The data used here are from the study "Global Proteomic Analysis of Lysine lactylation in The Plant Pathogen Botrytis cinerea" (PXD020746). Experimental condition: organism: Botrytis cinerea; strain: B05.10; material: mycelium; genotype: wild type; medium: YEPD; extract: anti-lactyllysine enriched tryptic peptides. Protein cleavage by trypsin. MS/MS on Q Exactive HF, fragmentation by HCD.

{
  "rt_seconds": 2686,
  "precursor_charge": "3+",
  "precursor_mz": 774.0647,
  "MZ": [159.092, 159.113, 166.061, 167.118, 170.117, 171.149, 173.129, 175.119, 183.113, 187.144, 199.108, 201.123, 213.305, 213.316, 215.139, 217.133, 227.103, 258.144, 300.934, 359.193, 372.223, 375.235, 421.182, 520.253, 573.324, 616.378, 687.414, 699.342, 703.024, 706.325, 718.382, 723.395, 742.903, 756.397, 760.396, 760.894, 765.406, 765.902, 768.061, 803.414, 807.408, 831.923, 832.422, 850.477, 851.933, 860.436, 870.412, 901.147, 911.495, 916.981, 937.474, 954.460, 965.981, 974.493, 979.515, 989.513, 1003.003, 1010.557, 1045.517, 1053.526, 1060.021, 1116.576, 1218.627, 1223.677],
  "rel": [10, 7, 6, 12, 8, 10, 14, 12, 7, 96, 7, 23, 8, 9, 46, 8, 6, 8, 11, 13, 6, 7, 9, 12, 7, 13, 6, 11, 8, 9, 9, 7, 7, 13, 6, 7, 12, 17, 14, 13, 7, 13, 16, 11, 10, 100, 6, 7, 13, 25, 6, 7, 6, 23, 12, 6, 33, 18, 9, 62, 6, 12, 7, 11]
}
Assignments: y16++ at 860.436, a2 at 187.144, y20++ at 1053.526, b2 at 215.139, y19++ at 1003.003, y17++ at 916.981, internal IS at 201.123, y18++ at 974.493, y15++ isotope at 832.422, internal IS-CO at 173.129, prec-H2O+++ at 768.061, y15++ at 831.923, y6 at 616.378, y14++ at 803.414, y9 at 979.515, y1 at 175.119, y10 at 1116.576, y8 at 850.477, y3 at 375.235, internal IS-H2O at 183.113, y18-NH3++ at 965.981, y7 at 687.414
Best match: TLTGDLGGSSK[hydroxyisobutyryl]THEYAGAIISR
Posterior probability: 80%
Neutral mass: 2319.172 Da